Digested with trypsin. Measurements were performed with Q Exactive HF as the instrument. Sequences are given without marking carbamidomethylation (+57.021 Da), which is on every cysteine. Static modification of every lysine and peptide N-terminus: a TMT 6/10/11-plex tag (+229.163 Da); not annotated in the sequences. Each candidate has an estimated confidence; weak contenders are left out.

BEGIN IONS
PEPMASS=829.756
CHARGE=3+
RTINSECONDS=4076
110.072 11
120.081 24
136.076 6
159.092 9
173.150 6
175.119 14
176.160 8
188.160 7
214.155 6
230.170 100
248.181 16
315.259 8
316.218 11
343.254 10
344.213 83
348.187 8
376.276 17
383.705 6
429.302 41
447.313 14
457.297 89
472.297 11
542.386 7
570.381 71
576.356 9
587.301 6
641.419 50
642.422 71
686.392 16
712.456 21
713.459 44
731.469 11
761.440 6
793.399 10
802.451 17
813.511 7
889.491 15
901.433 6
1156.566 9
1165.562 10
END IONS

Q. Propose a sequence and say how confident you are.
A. IEVDTDRDFFMSPEEAK, near certain

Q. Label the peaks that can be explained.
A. 376.276 [y1]; 447.313 [y2]; 576.356 [y3]; 802.451 [y5]; 889.491 [y6]; 793.399 [y11^2]; 901.433 [y13^2]; 343.254 [b1]; 472.297 [b2]; 686.392 [b4]; 587.301 [b8^2]; 429.302 [y2-H2O]; 1156.566 [b8-NH3]; 315.259 [a1]; 120.081 [imm F]; 230.170 [intact tag]

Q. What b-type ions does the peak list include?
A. b1, b2, b4 and b8.

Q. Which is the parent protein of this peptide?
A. ATP-dependent Clp protease proteolytic subunit 2 (clpP2, O34125), residues 199 to 215.

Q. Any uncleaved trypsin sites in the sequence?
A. 1, located after R7.